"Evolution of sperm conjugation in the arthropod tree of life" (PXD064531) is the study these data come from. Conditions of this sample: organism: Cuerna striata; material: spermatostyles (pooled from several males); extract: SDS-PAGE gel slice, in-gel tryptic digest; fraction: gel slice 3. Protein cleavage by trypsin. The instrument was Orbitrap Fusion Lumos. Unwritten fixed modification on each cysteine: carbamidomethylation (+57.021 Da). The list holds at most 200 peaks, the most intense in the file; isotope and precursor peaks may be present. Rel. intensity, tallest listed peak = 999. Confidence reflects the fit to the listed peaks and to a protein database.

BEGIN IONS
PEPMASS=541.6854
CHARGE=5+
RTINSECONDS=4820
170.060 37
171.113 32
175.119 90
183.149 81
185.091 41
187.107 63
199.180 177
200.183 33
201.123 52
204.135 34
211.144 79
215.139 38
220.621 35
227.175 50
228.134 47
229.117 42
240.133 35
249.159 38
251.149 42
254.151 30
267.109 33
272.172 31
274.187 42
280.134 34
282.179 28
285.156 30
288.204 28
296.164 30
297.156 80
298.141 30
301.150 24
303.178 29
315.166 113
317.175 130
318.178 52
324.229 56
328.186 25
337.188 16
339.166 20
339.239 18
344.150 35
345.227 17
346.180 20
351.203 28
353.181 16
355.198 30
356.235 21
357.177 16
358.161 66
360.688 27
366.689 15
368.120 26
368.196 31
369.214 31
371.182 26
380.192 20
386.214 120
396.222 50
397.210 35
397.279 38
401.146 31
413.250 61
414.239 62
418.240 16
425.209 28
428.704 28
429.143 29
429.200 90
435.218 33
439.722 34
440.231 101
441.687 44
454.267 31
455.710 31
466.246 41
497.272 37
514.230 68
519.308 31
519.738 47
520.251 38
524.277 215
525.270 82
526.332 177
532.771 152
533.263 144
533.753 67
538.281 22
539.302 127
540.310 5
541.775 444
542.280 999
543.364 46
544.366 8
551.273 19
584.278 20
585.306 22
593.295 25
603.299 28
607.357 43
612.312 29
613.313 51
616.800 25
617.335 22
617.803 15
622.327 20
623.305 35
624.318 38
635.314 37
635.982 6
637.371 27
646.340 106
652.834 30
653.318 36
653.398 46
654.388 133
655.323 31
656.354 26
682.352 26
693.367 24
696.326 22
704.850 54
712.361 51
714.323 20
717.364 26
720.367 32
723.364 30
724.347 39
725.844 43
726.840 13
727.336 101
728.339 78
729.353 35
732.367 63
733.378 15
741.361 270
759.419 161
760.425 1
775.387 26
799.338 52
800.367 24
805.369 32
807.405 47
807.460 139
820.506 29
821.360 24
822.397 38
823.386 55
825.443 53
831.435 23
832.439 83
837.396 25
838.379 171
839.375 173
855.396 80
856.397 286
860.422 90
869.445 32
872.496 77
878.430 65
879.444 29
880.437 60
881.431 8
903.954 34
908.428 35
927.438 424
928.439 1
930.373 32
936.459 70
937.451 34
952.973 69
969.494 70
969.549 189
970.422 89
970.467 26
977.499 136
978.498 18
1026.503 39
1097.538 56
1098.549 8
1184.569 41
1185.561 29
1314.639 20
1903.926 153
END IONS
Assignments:
175.119,y1+ +R
303.178,y2+ +Q
440.231,y3+ +H
220.621,y3++
539.302,y4+ +V
741.361,y6+ +SD
371.182,y6++
927.438,y7+ +W
1026.503,y8+ +V
1097.538,y9+ +A
1184.569,y10+ +S
725.844,y12++ +HE
775.387,y13++ +V
903.954,y16++ +GSL
1903.926,y17+ +P
635.314,y17+++
413.250,b4+
526.332,b5+ +I
654.388,b6+ +Q
724.347,y6-NH3+
455.710,y7-NH3++
584.278,y10-NH3++
240.133,b2-NH3+
396.222,b4-NH3+
637.371,b6-NH3+
831.435,b16-NH3++
538.281,precursor-NH3^5
285.156,internal QVG
355.198,internal PGSL
454.267,internal PGSLV
540.310,y4+ isotope
928.439,y7+ isotope
1098.549,y9+ isotope
Proposed sequence: KQVGIQFPGSLVHESAVWSDVHQR
How sure: 99%
Molecular formula: C121H186N36O35
Monoisotopic mass: 2703.3881 Da
Precursor error: +0.9 ppm
Explained intensity: 20%
Bond coverage: 16 of 23
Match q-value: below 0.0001
Probable co-eluting peptide: LLQDFFNGK, charge 2, m/z 541.29; its peaks: y2+ 204.135, b2+ 227.175, y5+ 612.312, y6+ 727.336, y7+ 855.396, b7+ 878.430